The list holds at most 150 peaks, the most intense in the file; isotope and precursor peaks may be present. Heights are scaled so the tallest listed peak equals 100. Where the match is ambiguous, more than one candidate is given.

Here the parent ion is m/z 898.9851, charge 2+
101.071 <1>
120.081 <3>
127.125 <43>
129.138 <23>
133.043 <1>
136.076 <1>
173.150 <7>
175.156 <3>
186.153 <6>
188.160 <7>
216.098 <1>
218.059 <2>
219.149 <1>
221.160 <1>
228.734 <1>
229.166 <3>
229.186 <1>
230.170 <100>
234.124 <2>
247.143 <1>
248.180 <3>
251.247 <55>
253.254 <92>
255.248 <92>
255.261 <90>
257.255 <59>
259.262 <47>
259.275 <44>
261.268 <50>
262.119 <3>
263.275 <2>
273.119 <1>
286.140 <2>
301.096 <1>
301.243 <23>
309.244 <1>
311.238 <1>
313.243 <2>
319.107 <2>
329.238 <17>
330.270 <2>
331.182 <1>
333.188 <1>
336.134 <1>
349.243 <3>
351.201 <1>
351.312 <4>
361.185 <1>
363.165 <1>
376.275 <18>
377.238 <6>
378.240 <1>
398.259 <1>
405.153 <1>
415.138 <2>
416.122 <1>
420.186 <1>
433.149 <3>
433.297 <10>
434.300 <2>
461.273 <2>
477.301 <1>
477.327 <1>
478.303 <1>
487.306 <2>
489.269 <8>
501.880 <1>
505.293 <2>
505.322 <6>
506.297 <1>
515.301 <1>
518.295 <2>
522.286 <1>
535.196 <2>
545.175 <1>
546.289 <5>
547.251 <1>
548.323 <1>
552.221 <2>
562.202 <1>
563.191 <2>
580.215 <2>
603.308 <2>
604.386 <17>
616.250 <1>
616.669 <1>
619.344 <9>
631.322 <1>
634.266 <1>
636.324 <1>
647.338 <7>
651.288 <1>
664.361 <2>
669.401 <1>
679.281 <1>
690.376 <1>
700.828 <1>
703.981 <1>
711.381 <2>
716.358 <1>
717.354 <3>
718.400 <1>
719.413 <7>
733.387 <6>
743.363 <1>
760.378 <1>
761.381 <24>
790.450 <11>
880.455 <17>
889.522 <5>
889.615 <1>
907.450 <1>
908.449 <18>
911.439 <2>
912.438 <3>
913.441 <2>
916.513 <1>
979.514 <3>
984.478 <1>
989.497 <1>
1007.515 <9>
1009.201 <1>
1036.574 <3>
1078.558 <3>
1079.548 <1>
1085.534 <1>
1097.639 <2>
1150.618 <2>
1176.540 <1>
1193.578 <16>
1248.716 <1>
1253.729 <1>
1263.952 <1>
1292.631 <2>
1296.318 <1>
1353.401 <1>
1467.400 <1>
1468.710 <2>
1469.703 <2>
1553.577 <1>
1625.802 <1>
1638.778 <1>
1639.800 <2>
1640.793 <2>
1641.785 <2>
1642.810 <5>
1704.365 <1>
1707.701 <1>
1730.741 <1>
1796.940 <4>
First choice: (+229.16)-VC(+57.02)GTNFVADVEK(+229.16), probability 99%
Mods: a TMT 6/10/11-plex tag on the N-terminus, carbamidomethylation on C2 and a TMT 6/10/11-plex tag on K12 | Calculated mass: 1795.9544 Da | Error: +0.7 ppm | Share of listed intensity explained: 38% | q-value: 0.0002 | Precursor neutral mass: 1795.956 Da | Order taken from the database: none
What each peak is: {"376.28": "y1 +K(+229.16)", "505.32": "y2 +E", "604.39": "y3 +V", "719.41": "y4 +D", "790.45": "y5 +A", "889.52": "y6 +V", "1036.57": "y7 +F", "1150.62": "y8 +N", "329.24": "b1 +(+229.16)-V", "489.27": "b2 +C(+57.02)", "546.29": "b3 +G", "647.34": "b4 +T", "761.38": "b5 +N", "908.45": "b6 +F", "1007.52": "b7 +V", "1078.56": "b8 +A", "1193.58": "b9 +D", "487.31": "y2-H2O", "743.36": "b5-H2O", "989.50": "b7-H2O", "301.24": "a1", "461.27": "a2", "518.30": "a3", "619.34": "a4", "733.39": "a5", "880.46": "a6", "273.12": "internal GTN", "286.14": "internal VAD", "301.10": "internal C(+57.02)GT-H2O", "319.11": "internal C(+57.02)GT", "361.19": "internal NFV", "363.17": "internal TNF", "420.19": "internal GTNF", "433.15": "internal C(+57.02)GTN", "120.08": "imm(F)", "133.04": "imm(C(cam))", "230.17": "tag ion", "127.13": "tag reporter", "129.14": "tag reporter"}

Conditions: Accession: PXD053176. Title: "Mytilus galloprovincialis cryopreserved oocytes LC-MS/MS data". Organism(s): Mytilus galloprovincialis. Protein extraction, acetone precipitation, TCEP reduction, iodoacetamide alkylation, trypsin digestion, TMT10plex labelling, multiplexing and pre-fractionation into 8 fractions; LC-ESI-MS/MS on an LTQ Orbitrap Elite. Sample details: material: oocytes; multiplexed conditions: seawater control, DMSO 1.5 M, ethylene glycol 1.5 M, each cryoprotectant with flash freezing or monitored slow freezing; fraction: 5. The proteins were cleaved with trypsin. The mass spectrometer used for acquisition was LTQ Orbitrap Elite.